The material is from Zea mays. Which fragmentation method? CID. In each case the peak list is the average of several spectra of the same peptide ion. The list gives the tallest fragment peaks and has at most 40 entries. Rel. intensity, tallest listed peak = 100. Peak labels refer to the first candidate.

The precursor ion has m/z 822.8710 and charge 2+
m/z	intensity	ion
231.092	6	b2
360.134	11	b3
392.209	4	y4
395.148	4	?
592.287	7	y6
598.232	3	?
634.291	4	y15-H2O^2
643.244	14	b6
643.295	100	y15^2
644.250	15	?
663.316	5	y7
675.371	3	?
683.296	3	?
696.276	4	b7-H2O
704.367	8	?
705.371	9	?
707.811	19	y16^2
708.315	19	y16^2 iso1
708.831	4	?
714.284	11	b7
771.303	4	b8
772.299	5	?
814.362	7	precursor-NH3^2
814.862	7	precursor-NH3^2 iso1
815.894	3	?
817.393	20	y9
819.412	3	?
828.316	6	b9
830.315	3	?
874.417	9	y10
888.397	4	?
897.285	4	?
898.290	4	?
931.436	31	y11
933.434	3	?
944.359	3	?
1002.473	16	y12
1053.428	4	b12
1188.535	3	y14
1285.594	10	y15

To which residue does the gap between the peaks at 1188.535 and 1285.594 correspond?
Difference 97.059, in line with proline (P) (residue mass 97.053).

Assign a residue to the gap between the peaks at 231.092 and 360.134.
They sit 129.042 apart, and that matches glutamate (E) (residue mass 129.043).

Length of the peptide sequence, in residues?
Residue count: 18.

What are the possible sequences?
1. TEEPGEAGGPGAAEASSK	99%

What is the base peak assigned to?
The ion y15^2 accounts for m/z 643.295: the last 15 residues (PGEAGGPGAAEASSK), charge 2+.